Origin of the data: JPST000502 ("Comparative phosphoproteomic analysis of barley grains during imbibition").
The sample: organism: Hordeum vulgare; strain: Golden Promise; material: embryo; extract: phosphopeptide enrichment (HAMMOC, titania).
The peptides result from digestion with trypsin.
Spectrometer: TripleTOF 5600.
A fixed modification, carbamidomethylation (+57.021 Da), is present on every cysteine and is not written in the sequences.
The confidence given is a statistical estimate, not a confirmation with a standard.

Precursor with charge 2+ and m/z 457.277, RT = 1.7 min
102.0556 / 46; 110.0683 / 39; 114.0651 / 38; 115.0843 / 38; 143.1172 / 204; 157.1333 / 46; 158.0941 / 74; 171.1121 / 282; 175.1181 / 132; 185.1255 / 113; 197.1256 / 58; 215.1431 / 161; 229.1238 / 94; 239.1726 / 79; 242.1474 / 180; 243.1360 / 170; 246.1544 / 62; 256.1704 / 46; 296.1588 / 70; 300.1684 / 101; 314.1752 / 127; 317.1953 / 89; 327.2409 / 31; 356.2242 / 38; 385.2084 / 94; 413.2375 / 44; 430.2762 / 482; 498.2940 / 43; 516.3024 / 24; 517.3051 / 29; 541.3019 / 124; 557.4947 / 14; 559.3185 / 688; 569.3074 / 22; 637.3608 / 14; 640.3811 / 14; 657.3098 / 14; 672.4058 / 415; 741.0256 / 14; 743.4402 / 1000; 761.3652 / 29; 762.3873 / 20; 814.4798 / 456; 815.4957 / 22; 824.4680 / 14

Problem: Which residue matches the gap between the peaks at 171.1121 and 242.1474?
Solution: The difference is 71.0353, which corresponds to alanine (A), residue mass 71.0371.

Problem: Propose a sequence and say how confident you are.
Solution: VAALELAAR
Confidence in the match: very strong

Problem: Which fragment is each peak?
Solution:
102.0556: imm. E
143.1172: a(2)
158.0941: y(1)-17
171.1121: b(2)
175.1181: y(1)
242.1474: b(3)
246.1544: y(2)
300.1684: y(3)-17
317.1953: y(3)
385.2084: AALE internal
430.2762: y(4)
541.3019: y(5)-18
559.3185: y(5)
672.4058: y(6)
743.4402: y(7)
814.4798: y(8)

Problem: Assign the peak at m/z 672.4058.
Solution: For m/z 672.4058, the assignment is y(6): the last 6 residues (LELAAR), charge 1+.

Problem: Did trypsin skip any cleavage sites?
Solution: None.

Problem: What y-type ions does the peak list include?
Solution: y1, y2, y3, y4, y5, y6, y7 and y8.

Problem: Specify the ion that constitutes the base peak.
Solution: m/z 743.4402 = y(7); the last 7 residues (ALELAAR), charge 1+.